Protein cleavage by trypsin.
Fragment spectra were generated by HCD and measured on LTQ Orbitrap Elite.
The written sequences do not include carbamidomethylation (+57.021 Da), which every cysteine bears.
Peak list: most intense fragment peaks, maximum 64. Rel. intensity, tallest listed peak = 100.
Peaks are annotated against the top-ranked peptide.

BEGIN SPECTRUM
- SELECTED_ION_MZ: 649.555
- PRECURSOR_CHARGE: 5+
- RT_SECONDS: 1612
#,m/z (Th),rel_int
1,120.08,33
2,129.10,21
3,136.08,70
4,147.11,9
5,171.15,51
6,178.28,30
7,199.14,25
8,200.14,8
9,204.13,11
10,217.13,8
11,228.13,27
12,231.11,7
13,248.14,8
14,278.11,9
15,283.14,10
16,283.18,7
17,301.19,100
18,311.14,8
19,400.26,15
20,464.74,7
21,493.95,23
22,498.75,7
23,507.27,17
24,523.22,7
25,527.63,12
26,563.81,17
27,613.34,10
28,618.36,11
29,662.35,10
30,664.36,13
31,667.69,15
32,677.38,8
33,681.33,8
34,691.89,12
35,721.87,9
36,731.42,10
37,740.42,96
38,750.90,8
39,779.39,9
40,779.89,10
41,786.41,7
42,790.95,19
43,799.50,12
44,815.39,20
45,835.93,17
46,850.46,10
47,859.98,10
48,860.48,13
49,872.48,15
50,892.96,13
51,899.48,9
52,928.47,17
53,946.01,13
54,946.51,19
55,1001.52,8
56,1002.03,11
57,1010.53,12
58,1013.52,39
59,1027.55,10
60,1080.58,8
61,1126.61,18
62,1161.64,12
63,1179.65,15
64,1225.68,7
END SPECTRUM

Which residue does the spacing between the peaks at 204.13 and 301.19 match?
Here the gap is 97.06, a match for proline (P) with its residue mass of 97.05.

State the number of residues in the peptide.
29 residues.

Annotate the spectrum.
mz,ion
147.11,y1 +K
204.13,y2 +G
301.19,y3 +P
400.26,y4 +V
799.50,y8
618.36,y12^2
691.89,y13^2 +F
740.42,y14^2 +P
493.95,y14^3
790.95,y15^2 +T
527.63,y15^3
872.48,y16^2 +Y
946.01,y17^2 +F
199.14,b2 +VV
786.41,b7
899.48,b8 +I
1013.52,b9 +N
507.27,b9^2
1126.61,b10 +I
563.81,b10^2
1225.68,b11 +V
613.34,b11^2
677.38,b12^2 +Q
750.90,b13^2 +F
129.10,y1-H2O
283.18,y3-H2O
731.42,y14-H2O^2
1001.52,y18-NH3^2
498.75,b9-NH3^2
171.15,a2
200.14,IN-CO internal
228.13,IN internal
283.14,FY-CO internal
311.14,FY internal
681.33,PFGEHL internal
120.08,imm. F
136.08,imm. Y
946.51,y17^2+i
1002.03,y18-NH3^2+i

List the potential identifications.
VVTQDKDINIVQFYTPFGEHLGTLKVPGK
P(correct): 99%

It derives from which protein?
WD repeat-containing protein 35 (Wdr35, Q8BND3), residues 276 to 304; the same sequence is also encoded elsewhere (other genes: 1).

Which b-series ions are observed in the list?
b2, b7, b8, b9, b10, b11, b12 and b13.

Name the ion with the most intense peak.
m/z 301.19 = y3; the last 3 residues (PGK), charge 1+.

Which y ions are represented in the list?
y1, y2, y3, y4, y8, y12, y13, y14, y15, y16 and y17.